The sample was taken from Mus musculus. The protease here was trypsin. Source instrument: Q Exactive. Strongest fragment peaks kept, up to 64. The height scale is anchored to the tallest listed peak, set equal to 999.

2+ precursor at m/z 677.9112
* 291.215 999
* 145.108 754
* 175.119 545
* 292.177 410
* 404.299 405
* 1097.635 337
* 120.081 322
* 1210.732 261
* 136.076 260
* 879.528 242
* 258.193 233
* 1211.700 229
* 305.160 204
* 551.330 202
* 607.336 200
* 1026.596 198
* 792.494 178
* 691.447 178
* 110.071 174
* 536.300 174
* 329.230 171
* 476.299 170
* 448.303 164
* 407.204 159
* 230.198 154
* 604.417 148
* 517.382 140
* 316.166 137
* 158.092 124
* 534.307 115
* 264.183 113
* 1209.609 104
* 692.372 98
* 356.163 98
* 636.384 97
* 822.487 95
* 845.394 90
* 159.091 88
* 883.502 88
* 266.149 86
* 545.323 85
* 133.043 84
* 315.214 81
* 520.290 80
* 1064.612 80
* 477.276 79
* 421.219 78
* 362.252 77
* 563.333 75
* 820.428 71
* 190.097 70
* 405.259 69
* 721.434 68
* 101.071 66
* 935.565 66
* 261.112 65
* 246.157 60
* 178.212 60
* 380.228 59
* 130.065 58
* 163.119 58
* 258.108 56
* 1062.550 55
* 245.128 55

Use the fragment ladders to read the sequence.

The neutral mass calculated from the precursor m/z 677.9112 and charge 2+ is 1353.808 Da.

The y series goes from the C-terminus, and its starting value is water plus a proton (19.018):
y1 291.215: +272.197 = K(+144.10)
y2 404.299: +113.084 = L/I
y3 517.382: +113.083 = L/I
y4 604.417: +87.035 = S
y5 691.447: +87.030 = S
y6 792.494: +101.047 = T
y7 879.528: +87.034 = S
y8 1026.596: +147.068 = F
y9 1097.635: +71.039 = A
Remainder from the last y ion to MH+: 257.18 = L/I with the terminal +144.10

From the N-terminus, the b series, with one proton (1.007) as its origin:
b1 258.193: +257.186 = L/I with the terminal +144.10
b2 329.230: +71.037 = A
b3 476.299: +147.069 = F
b4 563.333: +87.034 = S
b ion 1064.612: +501.279 = an unread stretch
Step from the last b ion to MH+ less water: 272.19 = K(+144.10)

The peptide [iTRAQ4plex]-IAFSTSSLLK[iTRAQ4plex] is the match, with a theoretical mass of 1353.811 Da. Caveat: nothing in these steps tells L from I.

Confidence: 0.99
Matched peaks: 120.08 = F immonium; 145.11 = whole tag; 230.20 = a1; 258.19 = b1; 291.22 = y1; 329.23 = b2; 404.30 = y2; 448.30 = a3; 476.30 = b3; 517.38 = y3; 545.32 = b4-H2O; 563.33 = b4; 604.42 = y4; 691.45 = y5; 792.49 = y6; 820.43 = b7-H2O; 879.53 = y7; 1026.60 = y8; 1064.61 = b9; 1097.64 = y9